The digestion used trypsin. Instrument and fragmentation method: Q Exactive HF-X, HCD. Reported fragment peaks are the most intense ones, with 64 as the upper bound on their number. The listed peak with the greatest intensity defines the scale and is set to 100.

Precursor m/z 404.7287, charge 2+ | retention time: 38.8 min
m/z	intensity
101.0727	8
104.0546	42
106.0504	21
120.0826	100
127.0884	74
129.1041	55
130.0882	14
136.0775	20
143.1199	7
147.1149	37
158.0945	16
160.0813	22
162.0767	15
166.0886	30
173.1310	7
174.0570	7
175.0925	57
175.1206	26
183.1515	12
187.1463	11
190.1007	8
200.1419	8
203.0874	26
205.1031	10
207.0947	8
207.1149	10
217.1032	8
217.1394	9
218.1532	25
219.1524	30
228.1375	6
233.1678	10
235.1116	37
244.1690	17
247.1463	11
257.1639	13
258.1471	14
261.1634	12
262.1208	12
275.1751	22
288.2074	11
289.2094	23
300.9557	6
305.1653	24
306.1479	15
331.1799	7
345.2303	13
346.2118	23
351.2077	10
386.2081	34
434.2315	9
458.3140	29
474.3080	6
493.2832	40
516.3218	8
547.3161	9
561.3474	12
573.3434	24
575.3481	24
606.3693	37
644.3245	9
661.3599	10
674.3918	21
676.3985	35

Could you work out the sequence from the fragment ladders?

Precursor m/z 404.7287 at 2+ works out to 807.443 Da neutral mass.

y series read C-terminus first; origin at water plus a proton (19.018):
y1 147.1149: +128.0971 = K
y2 275.1751: +128.0602 = Q
y3 346.2118: +71.0367 = A
y4 493.2832: +147.0714 = F
y5 606.3693: +113.0861 = L/I
From the last y ion to the intact peptide (MH+): 202.08 = possibly A + M, or C + V, or T + T

What the steps support is [gap 202.08]LFAQK; they leave the rest open. L stands for leucine or isoleucine, which have the same mass.

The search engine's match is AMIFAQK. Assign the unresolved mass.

AM weighs 202.078, for the gap of 202.08.
The peptide's calculated mass is 807.431 Da.

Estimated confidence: high, 99%
Fragment assignments: imm F = 120.0826; a2 = 175.0925; y1-H2O = 129.1041; imm M = 104.0546; y4 = 493.2832; y5 = 606.3693; y1 = 147.1149; b2 = 203.0874; y3 = 346.2118; y2 = 275.1751; y1-NH3 = 130.0882; y2-NH3 = 258.1471; y2-H2O = 257.1639; y4++ = 247.1463; imm Q = 101.0727
Probable co-eluting peptide: MTDLGIR, charge 2, m/z 403.22; its peaks: y1 = 175.1206; y2 = 288.2074; y3 = 345.2303; y4 = 458.3140; y5 = 573.3434; y6 = 674.3918